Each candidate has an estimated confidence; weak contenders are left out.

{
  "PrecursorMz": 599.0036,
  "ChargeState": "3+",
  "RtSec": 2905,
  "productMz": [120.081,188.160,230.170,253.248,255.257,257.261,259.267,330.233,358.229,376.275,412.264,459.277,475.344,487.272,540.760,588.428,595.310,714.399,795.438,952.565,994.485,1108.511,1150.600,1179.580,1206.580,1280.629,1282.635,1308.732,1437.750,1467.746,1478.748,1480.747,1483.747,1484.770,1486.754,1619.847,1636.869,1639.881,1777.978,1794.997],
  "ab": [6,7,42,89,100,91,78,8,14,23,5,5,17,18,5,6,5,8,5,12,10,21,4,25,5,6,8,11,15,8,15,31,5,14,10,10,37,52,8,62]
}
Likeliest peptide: (tmt)-QEINEENVIVK(tmt) with a sodium ion in place of a proton (+21.982 Da) (unlocalised)
Estimated confidence: very likely
Runners-up: none
Precursor neutral mass: 1793.989 Da
Fragment matches:
m/z 230.17: tag ion
m/z 330.23: a1
m/z 358.23: b1
m/z 376.28: y1
m/z 459.28: a2
m/z 475.34: y2
m/z 487.27: b2
m/z 588.43: y3
m/z 714.40: b4
m/z 952.57: y6
m/z 1108.51: b7
m/z 1308.73: y9
m/z 1795.00: prec

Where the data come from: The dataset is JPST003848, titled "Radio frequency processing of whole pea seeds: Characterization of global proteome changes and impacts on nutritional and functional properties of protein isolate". In terms of species, the sample is from Lathyrus oleraceus subsp. oleraceus. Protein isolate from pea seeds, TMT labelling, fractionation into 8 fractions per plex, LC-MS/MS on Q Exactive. Protein cleavage by trypsin. Note that the instrument was Q Exactive.